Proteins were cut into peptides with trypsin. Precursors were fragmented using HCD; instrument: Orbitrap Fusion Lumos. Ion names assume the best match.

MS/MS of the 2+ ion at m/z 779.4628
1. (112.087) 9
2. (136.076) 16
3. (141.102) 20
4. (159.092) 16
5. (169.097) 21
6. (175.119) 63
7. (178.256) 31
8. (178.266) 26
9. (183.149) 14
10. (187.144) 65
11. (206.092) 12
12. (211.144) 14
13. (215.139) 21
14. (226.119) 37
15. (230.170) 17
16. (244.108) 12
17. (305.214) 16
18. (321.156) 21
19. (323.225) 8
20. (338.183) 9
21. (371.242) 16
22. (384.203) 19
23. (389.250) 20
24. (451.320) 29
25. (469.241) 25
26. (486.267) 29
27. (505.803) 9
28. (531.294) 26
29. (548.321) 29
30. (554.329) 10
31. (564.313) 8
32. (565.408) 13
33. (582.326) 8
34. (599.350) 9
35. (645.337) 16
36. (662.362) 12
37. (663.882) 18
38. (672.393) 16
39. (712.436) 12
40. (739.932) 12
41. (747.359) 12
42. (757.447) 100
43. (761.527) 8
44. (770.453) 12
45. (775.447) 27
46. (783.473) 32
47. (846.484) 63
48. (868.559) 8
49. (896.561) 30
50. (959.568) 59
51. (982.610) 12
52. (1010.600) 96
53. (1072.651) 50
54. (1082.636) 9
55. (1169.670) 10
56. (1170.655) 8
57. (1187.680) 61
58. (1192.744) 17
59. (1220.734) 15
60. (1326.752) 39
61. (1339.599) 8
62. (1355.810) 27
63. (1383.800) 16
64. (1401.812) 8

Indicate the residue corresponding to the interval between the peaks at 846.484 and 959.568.
Observed 113.084, residue mass 113.084, matched to leucine or isoleucine (L/I).

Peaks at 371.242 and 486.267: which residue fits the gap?
They sit 115.025 apart, and that matches aspartate (D) (residue mass 115.027).

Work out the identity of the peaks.
1010.60 = b9+ | 187.14 = a2+ | 175.12 = y1+ | 846.48 = y7+ | 1187.68 = y10+ | 959.57 = y8+ | 1072.65 = y9+ | 1326.75 = y11-NH3+ | 783.47 = b7+ | 896.56 = b8+ | 486.27 = b4+ | 548.32 = y4+ | 1355.81 = a12+ | 775.45 = y6+ | 531.29 = y4-NH3+ | 469.24 = b4-NH3+ | 321.16 = y2-NH3+ | 215.14 = b2+ | 663.88 = y11-NH3++ | 1192.74 = a11+ | 136.08 = immonium Y | 645.34 = y5-NH3+ | 1383.80 = b12+ | 371.24 = b3+ | 672.39 = y11++ | 1220.73 = b11+ | 211.14 = internal PL | 183.15 = internal PL-CO | 662.36 = y5+ | 770.45 = p-H2O++ | 712.44 = b6+ | 982.61 = a9+ | 554.33 = b10++ | 1169.67 = y10-H2O+ | 505.80 = b9++ | 599.35 = b5+ | 112.09 = immonium R-NH3 | 338.18 = y2+ | 582.33 = b5-NH3+ | 868.56 = a8+ | 1170.66 = y10-NH3+

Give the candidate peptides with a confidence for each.
TIRDIIALNPLYR (confident)